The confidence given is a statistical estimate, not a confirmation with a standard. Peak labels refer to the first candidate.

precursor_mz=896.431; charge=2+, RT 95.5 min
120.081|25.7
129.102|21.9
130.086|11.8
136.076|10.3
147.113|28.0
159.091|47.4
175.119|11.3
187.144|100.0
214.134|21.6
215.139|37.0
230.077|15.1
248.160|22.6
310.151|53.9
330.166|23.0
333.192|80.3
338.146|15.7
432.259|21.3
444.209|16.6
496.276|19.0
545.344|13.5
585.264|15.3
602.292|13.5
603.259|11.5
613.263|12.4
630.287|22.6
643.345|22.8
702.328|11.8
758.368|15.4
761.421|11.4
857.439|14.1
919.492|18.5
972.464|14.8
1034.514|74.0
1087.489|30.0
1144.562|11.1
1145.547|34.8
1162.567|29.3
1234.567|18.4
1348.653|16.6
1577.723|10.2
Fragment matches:
187.144	a2
333.192	y2
1034.514	y9
159.091	Imm-W
215.139	b2
1145.547	y10-17
1162.567	y10
147.113	y1
330.166	b3
630.287	b5
129.102	y1-18
432.259	y3
919.492	y8
1348.653	y11
444.209	b4
230.077	internal DN
602.292	a5
545.344	y4
613.263	b5-17
130.086	y1-17
761.421	y6
1144.562	y10-18
1577.723	y13
First choice: TIDNWQN[+0.9840]GTSELVWK [99%]
Chemical formula: C80H118N20O27; Calculated monoisotopic mass: 1790.8475 Da; Matched intensity: 67%; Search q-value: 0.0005; Precursor neutral mass: 1790.847 Da; Stretches of unproven order: T1-I2, G8-T9, S10-E11

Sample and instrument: The protease used was trypsin. Instrument | Q Exactive HF.